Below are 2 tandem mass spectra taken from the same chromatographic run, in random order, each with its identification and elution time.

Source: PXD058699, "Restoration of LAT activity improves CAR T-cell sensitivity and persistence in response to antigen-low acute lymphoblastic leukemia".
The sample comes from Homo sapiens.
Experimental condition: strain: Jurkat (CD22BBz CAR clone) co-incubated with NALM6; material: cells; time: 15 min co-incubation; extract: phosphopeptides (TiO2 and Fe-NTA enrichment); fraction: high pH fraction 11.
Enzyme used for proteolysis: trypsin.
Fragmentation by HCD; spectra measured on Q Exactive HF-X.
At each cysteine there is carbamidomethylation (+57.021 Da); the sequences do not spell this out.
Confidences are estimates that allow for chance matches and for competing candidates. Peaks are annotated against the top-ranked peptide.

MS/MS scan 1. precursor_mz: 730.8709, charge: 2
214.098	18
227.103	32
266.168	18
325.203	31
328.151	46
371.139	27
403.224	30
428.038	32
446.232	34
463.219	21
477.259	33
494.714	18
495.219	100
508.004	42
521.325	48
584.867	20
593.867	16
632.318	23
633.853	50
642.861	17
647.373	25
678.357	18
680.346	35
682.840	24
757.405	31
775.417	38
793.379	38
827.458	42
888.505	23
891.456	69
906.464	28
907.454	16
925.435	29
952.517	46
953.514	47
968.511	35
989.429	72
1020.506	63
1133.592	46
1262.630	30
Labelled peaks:
266.168 → y2
403.224 → y3
678.357 → y5
793.379 → y6
906.464 → y7
1020.506 → y8
1133.592 → y9
1262.630 → y10
680.346 → y11++
328.151 → b3
Top candidate: TPELNLDQFHDK[Label:2H(4)], confident, 99%
tR = 63.4 min

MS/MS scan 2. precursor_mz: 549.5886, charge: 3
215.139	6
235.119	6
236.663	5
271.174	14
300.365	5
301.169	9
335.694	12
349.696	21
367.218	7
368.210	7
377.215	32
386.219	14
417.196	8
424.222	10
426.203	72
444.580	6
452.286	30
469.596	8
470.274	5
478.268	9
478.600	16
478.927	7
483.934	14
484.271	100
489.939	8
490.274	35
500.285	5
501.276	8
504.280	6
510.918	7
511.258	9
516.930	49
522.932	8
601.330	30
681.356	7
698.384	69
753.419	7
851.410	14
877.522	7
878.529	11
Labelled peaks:
367.218 → y2
504.280 → y3
601.330 → y4
301.169 → y4++
698.384 → y5
349.696 → y5++
236.663 → b3++
681.356 → y5-NH3
271.174 → b4-H3PO4++
335.694 → b5-H3PO4++
426.203 → b6-H3PO4++
516.930 → precursor-H3PO4+++
235.119 → int. PH
Top candidate: FR[Label:13C(6)]R[Label:13C(6)]S[Phospho]ET[Phospho]PPHWR[Label:13C(6)], confident, 99%
tR = 42.3 min